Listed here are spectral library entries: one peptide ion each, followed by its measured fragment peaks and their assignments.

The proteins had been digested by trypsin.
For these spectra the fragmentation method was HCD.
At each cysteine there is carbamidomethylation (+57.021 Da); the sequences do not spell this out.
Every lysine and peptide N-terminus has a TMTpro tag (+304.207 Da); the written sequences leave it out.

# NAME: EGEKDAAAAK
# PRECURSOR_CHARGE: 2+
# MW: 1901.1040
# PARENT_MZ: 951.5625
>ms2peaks
[105.7254 9.9]
[105.7295 8.6]
[173.1499 4.2]
[175.1192 4.3]
[193.8803 3.4]
[230.1705 42.3]
[232.1777 4.3]
[233.1805 9.9]
[295.1114 3.9]
[305.2146 21.4] "tag ion"
[376.2525 4.5]
[388.2888 7.6]
[406.2625 3.3] "a1+"
[434.2570 16.3] "b1+"
[451.3202 31.2] "y1+"
[505.2961 3.8]
[522.3574 20.1] "y2+"
[584.3297 6.4] "b5++"
[593.3945 17.2] "y3+"
[620.3200 7.1] "b3+"
[641.9035 6.9] "y7++"
[664.4325 9.6] "y4+"
[690.8839 5.1] "b8++"
[726.4044 3.6] "b9++"
[734.9355 12.8] "y9++"
[735.4702 29.1] "y5+"
[799.4598 6.0]
[850.4957 11.0] "y6+"
[883.6218 9.5]
[887.4656 8.1]
[942.5583 10.8] "prec-H2O++"
[1010.5278 4.9]
[1019.4932 4.4]
[1035.5651 3.4]
[1052.6256 10.2] "b4+"
[1069.6743 3.5]
[1152.6031 4.7]
[1167.6512 42.0] "b5+"
[1223.6389 4.1]
[1238.6875 12.3] "b6+"
[1281.7368 3.6] "a7+"
[1294.6678 5.1]
[1296.6814 3.4]
[1309.7268 18.6] "b7+"
[1312.7301 4.0]
[1380.7626 22.4] "b8+"
[1451.8004 19.1] "b9+"
[1468.8655 10.1] "y9+"
[1469.8240 4.3]
[1515.8162 3.9]
[1516.8257 4.0]
[1587.8655 5.6]
[1589.8639 3.8]
[1591.8623 3.9]
[1597.9075 6.2]
[1654.9230 4.1]
[1669.9327 3.8]
[1672.9518 15.7]
[1723.9656 6.1]
[1726.9736 8.3]
[1740.9857 13.7]
[1741.9775 37.4]
[1744.9874 100.0]
[1772.9663 3.3]
END
How sure: confident, 99%